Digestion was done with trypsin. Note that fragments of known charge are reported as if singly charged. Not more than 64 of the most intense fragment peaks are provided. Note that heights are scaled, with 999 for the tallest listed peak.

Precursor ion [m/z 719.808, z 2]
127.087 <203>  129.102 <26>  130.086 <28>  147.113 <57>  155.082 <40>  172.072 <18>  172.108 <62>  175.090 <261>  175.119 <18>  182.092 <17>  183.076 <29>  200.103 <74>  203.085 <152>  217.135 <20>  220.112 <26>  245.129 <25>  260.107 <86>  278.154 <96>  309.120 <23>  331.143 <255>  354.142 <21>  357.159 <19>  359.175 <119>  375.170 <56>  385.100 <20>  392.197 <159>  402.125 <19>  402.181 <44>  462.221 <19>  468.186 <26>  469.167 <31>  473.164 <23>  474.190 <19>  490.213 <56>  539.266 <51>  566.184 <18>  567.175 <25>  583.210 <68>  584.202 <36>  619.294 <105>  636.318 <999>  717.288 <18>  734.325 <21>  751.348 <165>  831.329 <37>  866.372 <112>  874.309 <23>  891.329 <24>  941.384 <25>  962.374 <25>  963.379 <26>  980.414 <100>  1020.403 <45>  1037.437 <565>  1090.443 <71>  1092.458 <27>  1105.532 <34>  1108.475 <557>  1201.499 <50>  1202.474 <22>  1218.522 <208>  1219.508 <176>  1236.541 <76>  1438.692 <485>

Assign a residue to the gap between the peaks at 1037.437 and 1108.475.
Delta = 71.038; match: alanine (A) (residue mass 71.037).

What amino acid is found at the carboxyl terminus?
K, lysine.

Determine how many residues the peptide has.
Its length is 13 residues.

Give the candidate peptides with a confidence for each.
AMQAGNDDPFNMK (prob. 0.99)

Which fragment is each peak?
- 129.102: y1-H2O
- 130.086: y1-NH3
- 147.113: y1
- 172.072: int. GN
- 172.108: int. QA-CO
- 175.090: a2
- 200.103: int. QA
- 203.085: b2
- 217.135: int. PF-CO
- 245.129: int. PF
- 260.107: int. MQ
- 278.154: y2
- 331.143: b3
- 359.175: int. PFN
- 375.170: y3-NH3
- 392.197: y3
- 402.125: int. GNDD
- 402.181: b4
- 490.213: int. PFNM
- 539.266: y4
- 619.294: y5-NH3
- 636.318: y5
- 734.325: y6-NH3
- 751.348: y6
- 866.372: y7
- 980.414: y8
- 1020.403: y9-NH3
- 1037.437: y9
- 1108.475: y10
- 1218.522: y11-H2O
- 1219.508: y11-NH3
- 1236.541: y11

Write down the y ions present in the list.
y1, y2, y3, y4, y5, y6, y7, y8, y9, y10 and y11.

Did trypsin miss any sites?
Count: 0.

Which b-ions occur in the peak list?
b2, b3 and b4.

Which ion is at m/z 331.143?
m/z 331.143 represents b3, namely the first 3 residues (AMQ), charge 1+.